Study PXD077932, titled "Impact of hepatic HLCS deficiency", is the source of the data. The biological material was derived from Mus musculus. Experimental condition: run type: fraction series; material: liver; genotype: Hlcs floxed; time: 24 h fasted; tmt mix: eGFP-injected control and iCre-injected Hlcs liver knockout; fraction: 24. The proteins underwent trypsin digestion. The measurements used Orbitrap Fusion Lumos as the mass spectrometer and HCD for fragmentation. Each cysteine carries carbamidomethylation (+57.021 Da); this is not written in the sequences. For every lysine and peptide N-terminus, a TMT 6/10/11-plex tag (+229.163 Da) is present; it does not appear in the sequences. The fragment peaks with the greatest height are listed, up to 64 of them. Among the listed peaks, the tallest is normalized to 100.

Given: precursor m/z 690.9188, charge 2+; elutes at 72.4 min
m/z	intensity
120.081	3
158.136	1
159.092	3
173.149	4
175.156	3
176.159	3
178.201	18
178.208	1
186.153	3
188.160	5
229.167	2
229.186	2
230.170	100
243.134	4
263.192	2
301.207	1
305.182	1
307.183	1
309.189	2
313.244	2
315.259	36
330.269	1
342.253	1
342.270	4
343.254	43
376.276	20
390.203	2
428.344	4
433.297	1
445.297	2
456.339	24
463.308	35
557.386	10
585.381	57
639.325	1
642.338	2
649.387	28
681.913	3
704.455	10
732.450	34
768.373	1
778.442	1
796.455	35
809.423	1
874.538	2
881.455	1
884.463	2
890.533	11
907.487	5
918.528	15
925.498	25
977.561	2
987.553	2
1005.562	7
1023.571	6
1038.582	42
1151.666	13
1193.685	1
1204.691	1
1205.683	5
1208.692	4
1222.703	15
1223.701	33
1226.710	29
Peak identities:
y1	376.28
y2	463.31
y3	649.39
y4	796.46
y5	925.50
y6	1038.58
b1	343.25
b2	456.34
b3	585.38
b4	732.45
b5	918.53
b6	1005.56
y2-H2O	445.30
y4-H2O	778.44
y5-H2O	907.49
b6-H2O	987.55
a1	315.26
a2	428.34
a3	557.39
a4	704.46
a5	890.53
a6	977.56
prec-H2O 2+	681.91
int(LE)	243.13
int(LEF)	390.20
imm(F)	120.08
imm(W)	159.09
whole tag	230.17
Assignment: ILEFWSK
Probability correct: 99%
Alternatives: none
Explained intensity: 76%
Backbone bonds with an ion: 6 of 6
Species: Mus musculus
Observed mass: 1379.823 Da